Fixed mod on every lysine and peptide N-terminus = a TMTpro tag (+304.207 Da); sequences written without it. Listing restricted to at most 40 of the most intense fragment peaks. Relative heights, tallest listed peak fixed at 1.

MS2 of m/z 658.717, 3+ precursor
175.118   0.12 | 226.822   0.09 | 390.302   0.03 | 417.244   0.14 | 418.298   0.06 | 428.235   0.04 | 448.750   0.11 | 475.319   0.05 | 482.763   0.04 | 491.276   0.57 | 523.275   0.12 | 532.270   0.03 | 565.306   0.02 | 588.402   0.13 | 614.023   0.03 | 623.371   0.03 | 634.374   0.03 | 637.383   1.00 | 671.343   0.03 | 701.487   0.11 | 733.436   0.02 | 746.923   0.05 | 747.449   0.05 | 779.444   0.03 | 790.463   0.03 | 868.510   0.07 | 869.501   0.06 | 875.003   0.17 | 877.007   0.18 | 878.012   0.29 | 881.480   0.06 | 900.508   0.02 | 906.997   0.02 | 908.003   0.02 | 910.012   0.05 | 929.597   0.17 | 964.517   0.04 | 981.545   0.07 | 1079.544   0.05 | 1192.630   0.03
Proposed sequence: IGLLLDM(ox)PLRDIER
Confidence in the match: very high
Modified residues: oxidation on M7; Formula: C81[13C]7H153N21[15N]2O25S; Intensity explained: 64%; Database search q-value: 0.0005; Measured neutral mass: 1973.129 Da; Residues the ladder does not order: L5-D6, M7-R10, I12-E13
Explained peaks:
175.118 → y1+
417.244 → y3+
532.270 → y4+
523.275 → y8++
418.298 → b1+
475.319 → b2+
588.402 → b3+
701.487 → b4+
929.597 → b6+
779.444 → b11++
900.508 → b13++
671.343 → y5-NH3+
881.480 → y7-NH3+
981.545 → y8-CH4SO+
491.276 → y8-CH4SO++
390.302 → a1+
637.383 → precursor-CH4SO+++

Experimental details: The protease here was trypsin. Spectrometer: Orbitrap Fusion Lumos.